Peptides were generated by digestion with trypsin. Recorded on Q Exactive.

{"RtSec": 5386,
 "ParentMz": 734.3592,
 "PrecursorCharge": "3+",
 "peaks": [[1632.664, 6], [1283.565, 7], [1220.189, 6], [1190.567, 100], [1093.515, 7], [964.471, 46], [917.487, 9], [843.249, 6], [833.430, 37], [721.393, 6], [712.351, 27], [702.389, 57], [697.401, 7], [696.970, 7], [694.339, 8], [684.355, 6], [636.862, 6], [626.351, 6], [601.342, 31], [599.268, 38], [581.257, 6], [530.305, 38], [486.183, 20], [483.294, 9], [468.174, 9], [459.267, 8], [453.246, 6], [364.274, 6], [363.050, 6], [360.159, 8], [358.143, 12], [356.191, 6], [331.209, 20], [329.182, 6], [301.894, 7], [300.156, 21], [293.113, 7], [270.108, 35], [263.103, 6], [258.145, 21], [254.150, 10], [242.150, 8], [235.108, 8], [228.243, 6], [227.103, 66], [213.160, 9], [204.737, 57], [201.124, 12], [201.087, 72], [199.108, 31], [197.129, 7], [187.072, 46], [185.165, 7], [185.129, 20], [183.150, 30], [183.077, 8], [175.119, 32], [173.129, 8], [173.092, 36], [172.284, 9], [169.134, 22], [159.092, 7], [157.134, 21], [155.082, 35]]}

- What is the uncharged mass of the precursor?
  2200.056 Da, which is the difference m/z − 1.00728 multiplied by 3.

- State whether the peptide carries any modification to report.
  No.

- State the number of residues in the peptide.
  A total of 21 residues.

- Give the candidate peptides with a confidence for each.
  {"EAVPGDSELLPEMMTAAQGVR": "99%"}

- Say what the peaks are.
  175.12 (y1) | 331.21 (y3) | 459.27 (y4) | 530.31 (y5) | 601.34 (y6) | 702.39 (y7) | 833.43 (y8) | 964.47 (y9) | 1093.52 (y10) | 1190.57 (y11) | 201.09 (b2) | 300.16 (b3) | 183.08 (b2-H2O) | 173.09 (a2) | 155.08 (internal PG) | 169.13 (internal VP-CO) | 197.13 (internal VP) | 199.11 (internal PE-CO) | 227.10 (internal PE) | 254.15 (internal VPG) | 270.11 (internal PGD) | 356.19 (internal AQGV) | 358.14 (internal PEM) | 486.18 (internal PGDSE) | 599.27 (internal PGDSEL)

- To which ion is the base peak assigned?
  Identity of m/z 1190.567: y11 - the last 11 residues (PEMMTAAQGVR), charge 1+.